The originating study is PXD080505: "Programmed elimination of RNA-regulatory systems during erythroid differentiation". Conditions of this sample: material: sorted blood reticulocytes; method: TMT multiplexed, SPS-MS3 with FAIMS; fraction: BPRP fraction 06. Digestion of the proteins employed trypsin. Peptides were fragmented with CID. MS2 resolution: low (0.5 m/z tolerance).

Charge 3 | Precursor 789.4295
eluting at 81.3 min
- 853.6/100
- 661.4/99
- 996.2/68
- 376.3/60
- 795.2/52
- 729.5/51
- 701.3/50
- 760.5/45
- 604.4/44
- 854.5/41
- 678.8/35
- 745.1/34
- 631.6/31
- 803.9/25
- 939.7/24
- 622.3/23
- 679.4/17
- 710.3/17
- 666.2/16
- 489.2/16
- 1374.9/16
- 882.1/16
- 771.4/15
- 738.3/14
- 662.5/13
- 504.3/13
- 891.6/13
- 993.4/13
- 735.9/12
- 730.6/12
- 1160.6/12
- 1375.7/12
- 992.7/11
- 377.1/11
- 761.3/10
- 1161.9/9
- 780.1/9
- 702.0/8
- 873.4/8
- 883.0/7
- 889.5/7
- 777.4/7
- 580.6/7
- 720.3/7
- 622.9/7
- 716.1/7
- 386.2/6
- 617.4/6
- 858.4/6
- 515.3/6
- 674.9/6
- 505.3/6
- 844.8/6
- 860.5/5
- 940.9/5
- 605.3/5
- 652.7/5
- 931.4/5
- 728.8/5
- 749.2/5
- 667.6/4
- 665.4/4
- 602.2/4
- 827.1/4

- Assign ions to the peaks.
  376.3 y(1)+ +K[TMT6plex]; 604.4 y(3)+ +DL; 661.4 y(4)+ +G; 760.5 y(5)+ +V; 891.6 y(6)+ +M; 992.7 y(7)+ +T; 858.4 b(6)+; 1160.6 b(9)+ +NGM; 631.6 b(10)++ +T; 1374.9 b(11)+ +I; 738.3 b(12)++ +T; 803.9 b(13)++ +M; 853.6 b(14)++ +V; 882.1 b(15)++ +G; 939.7 b(16)++ +D; 996.2 b(17)++ +L; 622.3 b(10)-H2O++; 678.8 b(11)-H2O++; 729.5 b(12)-H2O++; 795.2 b(13)-H2O++; 377.1 y(1)+ isotope; 605.3 y(3)+ isotope; 662.5 y(4)+ isotope; 761.3 y(5)+ isotope; 1375.7 b(11)+ isotope

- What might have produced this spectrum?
  [TMT6plex]-EELGTVNGMTITMVGDLK[TMT6plex]
Match confidence: 99%

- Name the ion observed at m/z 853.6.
  The signal at m/z 853.6 corresponds to b(14)++, namely the first 14 residues (EELGTVNGMTITMV), charge 2+.

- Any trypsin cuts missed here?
  No site was missed.

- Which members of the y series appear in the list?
  y1, y3, y4, y5, y6 and y7.

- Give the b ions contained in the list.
  b6, b9, b10, b11, b12, b13, b14, b15, b16 and b17.